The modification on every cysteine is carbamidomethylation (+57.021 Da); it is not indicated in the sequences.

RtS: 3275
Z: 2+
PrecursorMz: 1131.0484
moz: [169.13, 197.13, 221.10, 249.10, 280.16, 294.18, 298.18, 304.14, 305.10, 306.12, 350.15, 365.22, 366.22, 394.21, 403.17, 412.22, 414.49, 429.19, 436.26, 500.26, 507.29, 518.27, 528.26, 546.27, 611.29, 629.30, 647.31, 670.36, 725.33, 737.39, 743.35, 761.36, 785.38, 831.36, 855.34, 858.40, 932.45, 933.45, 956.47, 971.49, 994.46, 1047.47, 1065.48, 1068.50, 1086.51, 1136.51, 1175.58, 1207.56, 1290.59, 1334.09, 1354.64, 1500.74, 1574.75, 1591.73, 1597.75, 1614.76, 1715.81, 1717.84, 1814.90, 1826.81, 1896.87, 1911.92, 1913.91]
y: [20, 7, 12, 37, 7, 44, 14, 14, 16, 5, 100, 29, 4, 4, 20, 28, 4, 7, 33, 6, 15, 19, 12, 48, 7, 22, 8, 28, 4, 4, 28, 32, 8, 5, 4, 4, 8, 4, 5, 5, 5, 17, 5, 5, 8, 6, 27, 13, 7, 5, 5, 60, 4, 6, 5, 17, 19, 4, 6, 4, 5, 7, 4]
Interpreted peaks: 169.13 is int. PV-CO; 197.13 is int. PV; 221.10 is a2; 249.10 is b2; 280.16 is int. TPV-H2O; 294.18 is y2; 298.18 is int. TPV; 350.15 is b3; 365.22 is y3; 412.22 is int. PVTN; 429.19 is b4-H2O; 436.26 is y4; 507.29 is y5; 518.27 is a5; 528.26 is b5-H2O; 546.27 is b5; 629.30 is b6-H2O; 647.31 is b6; 670.36 is y6; 743.35 is b7-H2O; 761.36 is b7; 785.38 is y7; 858.40 is b8; 932.45 is y8; 956.47 is y17(2+); 971.49 is b9; 1047.47 is y9; 1068.50 is b10-H2O; 1086.51 is b10; 1175.58 is y10; 1290.59 is y11; 1500.74 is y13; 1591.73 is b14; 1597.75 is y14-NH3; 1614.76 is y14; 1715.81 is y15; 1814.90 is y16; 1896.87 is b17; 1911.92 is y17
Possible sequences:
* (pyro)-QHTPVTNPLDKDFDYAAAFK, probability 0.99
PTMs: cyclisation to pyroglutamate on the N-terminus
Molecular formula: C104H149N25O32
Error: +1.0 ppm
Share of listed intensity explained: 83%
Backbone bonds with an ion: 17 of 19
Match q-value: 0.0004
Source protein: Catalase-peroxidase (katG, A0A8S8ZXI8)
Location: 33-52
Organism: Sordaria macrospora
Observed mass: 2260.082 Da
Order not fixed by the main ion series: Q1-H2, F19-K20

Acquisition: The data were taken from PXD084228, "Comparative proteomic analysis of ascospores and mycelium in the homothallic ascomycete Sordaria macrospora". The sample analysed here came from Sordaria macrospora. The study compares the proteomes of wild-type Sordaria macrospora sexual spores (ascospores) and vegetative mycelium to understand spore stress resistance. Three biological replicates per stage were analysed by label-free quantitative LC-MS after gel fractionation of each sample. Sample details: genotype: wild type; medium: SWG medium. Proteins were proteolysed with trypsin. Run on Q Exactive HF, fragmented with HCD.